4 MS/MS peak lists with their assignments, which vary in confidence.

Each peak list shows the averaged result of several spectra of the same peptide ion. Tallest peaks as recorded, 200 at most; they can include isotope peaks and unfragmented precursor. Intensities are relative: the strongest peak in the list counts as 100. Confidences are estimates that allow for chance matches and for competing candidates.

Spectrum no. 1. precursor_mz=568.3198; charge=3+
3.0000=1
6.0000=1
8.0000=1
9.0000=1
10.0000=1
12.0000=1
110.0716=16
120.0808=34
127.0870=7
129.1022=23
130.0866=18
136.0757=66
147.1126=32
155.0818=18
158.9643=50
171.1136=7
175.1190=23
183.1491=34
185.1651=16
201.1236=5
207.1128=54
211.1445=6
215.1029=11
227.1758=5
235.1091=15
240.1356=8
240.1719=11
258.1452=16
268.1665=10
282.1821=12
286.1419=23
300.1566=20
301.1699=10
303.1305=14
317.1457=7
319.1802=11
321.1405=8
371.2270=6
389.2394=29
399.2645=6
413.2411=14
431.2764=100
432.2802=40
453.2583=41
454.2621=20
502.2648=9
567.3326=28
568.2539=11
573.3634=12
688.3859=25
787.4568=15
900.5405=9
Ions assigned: 147.1126 (y1); 389.2394 (y3); 573.3634 (y5); 688.3859 (y6); 787.4568 (y7); 900.5405 (y8); 235.1091 (b2); 129.1022 (y1-H2O); 130.0866 (y1-NH3); 258.1452 (y2-H2O); 371.2270 (y3-H2O); 207.1128 (a2); 268.1665 (int. GPI); 282.1821 (int. PIA); 286.1419 (int. VDA); 300.1566 (int. DAI); 413.2411 (int. DAII); 136.0757 (Imm-Y)
Assignment: AYMGPIAVLVDAIIEK
ID confidence: good
Theoretical neutral mass: 1701.9375 Da
Bond coverage: 7 of 15
Source protein: PTS system galactitol-specific EIIC component (gatC, P69831)
Species: Escherichia coli
Stretches of unproven order: A1-Y2, M3-V8, A12-I13, I14-E15

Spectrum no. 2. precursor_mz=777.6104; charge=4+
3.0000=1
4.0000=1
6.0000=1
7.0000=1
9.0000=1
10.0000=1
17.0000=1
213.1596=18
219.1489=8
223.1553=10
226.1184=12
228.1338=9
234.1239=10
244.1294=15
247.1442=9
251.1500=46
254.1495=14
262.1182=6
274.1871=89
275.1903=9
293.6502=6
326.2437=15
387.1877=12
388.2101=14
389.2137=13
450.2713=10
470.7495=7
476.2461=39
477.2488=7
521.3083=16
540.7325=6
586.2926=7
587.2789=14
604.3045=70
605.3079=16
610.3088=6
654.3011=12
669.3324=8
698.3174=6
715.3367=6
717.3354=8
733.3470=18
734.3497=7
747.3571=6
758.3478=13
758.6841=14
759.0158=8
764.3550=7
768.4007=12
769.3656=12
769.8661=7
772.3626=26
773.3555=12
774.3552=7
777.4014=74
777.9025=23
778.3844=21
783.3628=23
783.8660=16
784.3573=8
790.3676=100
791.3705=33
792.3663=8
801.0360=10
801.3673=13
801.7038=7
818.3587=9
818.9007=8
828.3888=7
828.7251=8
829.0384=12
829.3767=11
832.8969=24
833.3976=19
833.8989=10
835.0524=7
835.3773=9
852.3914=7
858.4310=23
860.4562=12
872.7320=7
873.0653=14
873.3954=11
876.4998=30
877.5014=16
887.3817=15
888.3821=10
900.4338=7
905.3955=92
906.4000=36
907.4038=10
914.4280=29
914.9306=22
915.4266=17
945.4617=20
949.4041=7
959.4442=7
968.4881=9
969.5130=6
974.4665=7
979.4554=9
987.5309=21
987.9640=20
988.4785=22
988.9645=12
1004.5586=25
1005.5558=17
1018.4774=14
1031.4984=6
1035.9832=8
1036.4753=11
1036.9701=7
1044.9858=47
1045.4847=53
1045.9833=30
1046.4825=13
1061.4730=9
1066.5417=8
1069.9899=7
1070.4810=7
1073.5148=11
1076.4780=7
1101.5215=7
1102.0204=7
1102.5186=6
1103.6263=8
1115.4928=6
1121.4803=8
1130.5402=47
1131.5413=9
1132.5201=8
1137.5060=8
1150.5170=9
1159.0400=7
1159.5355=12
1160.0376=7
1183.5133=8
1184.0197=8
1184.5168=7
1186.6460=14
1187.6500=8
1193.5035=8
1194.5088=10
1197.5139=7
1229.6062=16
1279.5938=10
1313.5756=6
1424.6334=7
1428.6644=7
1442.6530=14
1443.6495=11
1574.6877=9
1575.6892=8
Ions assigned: 274.1871 (y2); 476.2461 (y4); 604.3045 (y5); 733.3470 (y6); 790.3676 (y7); 905.3955 (y8); 1018.4774 (y9); 387.1877 (b4); 772.3626 (b7); 968.4881 (b9); 1428.6644 (b13); 783.3628 (b14 2+); 832.8969 (b15 2+); 914.4280 (b16 2+); 987.9640 (b17 2+); 1159.5355 (b20 2+); 773.3555 (b20 3+); 586.2926 (y5-H2O); 587.2789 (y5-NH3); 293.6502 (y5-H2O 2+); 715.3367 (y6-H2O); 887.3817 (y8-H2O); 1115.4928 (y10-H2O); 1061.4730 (y18-H2O 2+); 254.1495 (b3-H2O); 852.3914 (b8-NH3); 979.4554 (b17-NH3 2+); 1036.4753 (b18-H2O 2+); 1150.5170 (b20-H2O 2+); 244.1294 (int. DK); 275.1903 (y2 M+1); 477.2488 (y4 M+1); 605.3079 (y5 M+1); 734.3497 (y6 M+1); 783.8660 (b14 2+ M+1); 784.3573 (b14 2+ M+2); 791.3705 (y7 M+1); 792.3663 (y7 M+2); 833.3976 (b15 2+ M+1); 833.8989 (b15 2+ M+2); 888.3821 (y8-H2O M+1); 906.4000 (y8 M+1); 907.4038 (y8 M+2); 914.9306 (b16 2+ M+1); 915.4266 (b16 2+ M+2); 988.4785 (b17 2+ M+1); 988.9645 (b17 2+ M+2); 1036.9701 (b18-H2O 2+ M+1); 1160.0376 (b20 2+ M+1)
Assignment: ATVDKPC[Carbamidomethyl]PVNMTNHVYFN[Deamidated]LDGEQSDVR
ID confidence: good
Theoretical neutral mass: 3106.4124 Da
Bond coverage: 15 of 26
Source protein: Aldose 1-epimerase (galM, P0A9C3)
Species: Escherichia coli
Stretches of unproven order: A1-D4, K5-C7, P8-V9, N10-N13, S24-D25, V26-R27

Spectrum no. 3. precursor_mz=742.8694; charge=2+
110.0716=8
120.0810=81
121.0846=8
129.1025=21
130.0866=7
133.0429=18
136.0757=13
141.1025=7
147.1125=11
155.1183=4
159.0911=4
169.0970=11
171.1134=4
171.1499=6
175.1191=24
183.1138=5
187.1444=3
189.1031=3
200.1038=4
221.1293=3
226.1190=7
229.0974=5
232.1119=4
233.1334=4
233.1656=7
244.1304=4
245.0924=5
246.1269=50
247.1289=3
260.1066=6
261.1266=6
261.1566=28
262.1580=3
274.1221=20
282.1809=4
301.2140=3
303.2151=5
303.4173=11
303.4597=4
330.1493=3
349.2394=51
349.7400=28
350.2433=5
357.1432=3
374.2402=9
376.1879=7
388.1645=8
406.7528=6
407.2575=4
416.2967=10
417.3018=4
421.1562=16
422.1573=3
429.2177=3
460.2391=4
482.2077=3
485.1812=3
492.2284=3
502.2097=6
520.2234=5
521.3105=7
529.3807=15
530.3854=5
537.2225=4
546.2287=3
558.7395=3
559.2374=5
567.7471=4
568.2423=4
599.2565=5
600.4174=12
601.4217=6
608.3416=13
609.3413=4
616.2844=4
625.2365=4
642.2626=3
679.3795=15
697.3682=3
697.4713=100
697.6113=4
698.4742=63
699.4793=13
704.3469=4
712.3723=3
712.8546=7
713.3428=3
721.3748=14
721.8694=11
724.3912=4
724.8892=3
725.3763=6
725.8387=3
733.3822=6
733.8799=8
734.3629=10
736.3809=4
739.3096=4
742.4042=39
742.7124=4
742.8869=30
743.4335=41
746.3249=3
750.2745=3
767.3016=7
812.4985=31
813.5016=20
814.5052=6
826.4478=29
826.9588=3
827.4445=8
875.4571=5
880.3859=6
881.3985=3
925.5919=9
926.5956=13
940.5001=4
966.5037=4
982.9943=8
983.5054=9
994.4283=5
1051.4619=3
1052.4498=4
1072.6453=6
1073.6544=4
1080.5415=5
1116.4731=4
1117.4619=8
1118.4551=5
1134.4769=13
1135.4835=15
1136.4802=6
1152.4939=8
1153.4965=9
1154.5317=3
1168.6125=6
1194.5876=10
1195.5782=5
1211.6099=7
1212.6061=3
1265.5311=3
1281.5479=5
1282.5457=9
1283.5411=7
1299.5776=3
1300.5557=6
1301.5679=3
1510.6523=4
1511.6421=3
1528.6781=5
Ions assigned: 147.1125 (y1); 261.1566 (y2); 374.2402 (y3); 521.3105 (y4); 608.3416 (y5); 679.3795 (y6); 826.4478 (y7); 1211.6099 (y10); 274.1221 (b2); 388.1645 (b3); 502.2097 (b4); 129.1025 (y1-H2O); 130.0866 (y1-NH3); 244.1304 (y2-NH3); 966.5037 (y8-NH3); 1080.5415 (y9-NH3); 1194.5876 (y10-NH3); 485.1812 (b4-NH3); 642.2626 (b5-NH3); 133.0429 (a1); 246.1269 (a2); 734.3629 (p-NH3 2+); 120.0810 (Imm-F); 121.0846 (Imm-F M+1); 247.1289 (a2 M+1); 262.1580 (y2 M+1); 609.3413 (y5 M+1); 827.4445 (y7 M+1); 1195.5782 (y10-NH3 M+1); 1212.6061 (y10 M+1)
Assignment: C[Carbamidomethyl]LNNR[Deamidated]FASFINK
ID confidence: good
Theoretical neutral mass: 1483.7242 Da
Bond coverage: 10 of 11
Stretches of unproven order: C1-L2

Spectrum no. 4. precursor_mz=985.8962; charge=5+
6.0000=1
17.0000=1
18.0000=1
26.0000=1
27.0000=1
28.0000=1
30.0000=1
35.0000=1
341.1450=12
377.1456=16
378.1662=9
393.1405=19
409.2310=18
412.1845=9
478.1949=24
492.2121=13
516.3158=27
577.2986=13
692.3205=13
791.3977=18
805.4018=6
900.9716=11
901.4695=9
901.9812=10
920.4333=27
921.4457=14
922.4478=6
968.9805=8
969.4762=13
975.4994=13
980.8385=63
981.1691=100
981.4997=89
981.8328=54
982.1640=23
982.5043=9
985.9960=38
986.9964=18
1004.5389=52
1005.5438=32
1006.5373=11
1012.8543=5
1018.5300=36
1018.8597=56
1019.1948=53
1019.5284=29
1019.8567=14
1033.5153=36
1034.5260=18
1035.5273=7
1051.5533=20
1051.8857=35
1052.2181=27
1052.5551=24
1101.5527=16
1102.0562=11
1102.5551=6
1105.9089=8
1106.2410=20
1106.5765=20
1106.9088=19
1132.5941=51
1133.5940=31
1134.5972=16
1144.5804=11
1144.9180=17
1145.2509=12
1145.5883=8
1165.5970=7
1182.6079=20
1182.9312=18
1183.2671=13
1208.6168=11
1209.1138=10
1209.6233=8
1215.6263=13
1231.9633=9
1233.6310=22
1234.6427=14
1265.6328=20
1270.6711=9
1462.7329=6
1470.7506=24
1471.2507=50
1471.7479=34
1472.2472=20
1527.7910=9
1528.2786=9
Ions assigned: 516.3158 (y4); 1004.5389 (y8); 1101.5527 (y19 2+); 1165.5970 (y20 2+); 1265.6328 (y22 2+); 1471.2507 (y26 2+); 1527.7910 (y27 2+); 1106.2410 (y29 3+); 1144.5804 (y30 3+); 1182.6079 (y31 3+); 577.2986 (b5); 692.3205 (b6); 791.3977 (b7); 920.4333 (b8); 1033.5153 (b9); 1132.5941 (b10); 1233.6310 (b11); 805.4018 (b14 2+); 1470.7506 (b39 3+); 1462.7329 (y26-NH3 2+); 1215.6263 (b11-H2O); 341.1450 (int. PNE); 377.1456 (int. FND); 378.1662 (int. DYV); 393.1405 (int. NDY); 412.1845 (int. PNEA); 478.1949 (int. TFND); 492.2121 (int. NDYV); 921.4457 (b8 M+1); 922.4478 (b8 M+2); 1005.5438 (y8 M+1); 1006.5373 (y8 M+2); 1034.5260 (b9 M+1); 1035.5273 (b9 M+2); 1102.0562 (y19 2+ M+1); 1102.5551 (y19 2+ M+2); 1106.5765 (y29 3+ M+1); 1106.9088 (y29 3+ M+2); 1133.5940 (b10 M+1); 1134.5972 (b10 M+2); 1144.9180 (y30 3+ M+1); 1145.2509 (y30 3+ M+2); 1145.5883 (y30 3+ M+3); 1182.9312 (y31 3+ M+1); 1183.2671 (y31 3+ M+2); 1234.6427 (b11 M+1); 1471.7479 (y26 2+ M+1); 1472.2472 (y26 2+ M+2); 1528.2786 (y27 2+ M+1)
Assignment: DKYGLDVELVTFNDYVLPNEALSKGDIDAN[Deamidated]AFQHKPYLDQQLK
ID confidence: tentative
Alternative assignments: DKYGLDVELVTFNDYVLPN[Deamidated]EALSKGDIDANAFQHKPYLDQQLK (speculative); DKYGLDVELVTFN[Deamidated]DYVLPNEALSKGDIDANAFQHKPYLDQQLK (speculative)
Too few site-determining ions to place the modification firmly.
Source protein: D-methionine-binding lipoprotein MetQ (metQ, P28635)
Species: Escherichia coli

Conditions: The biological material was derived from Escherichia coli. Fragmentation: HCD.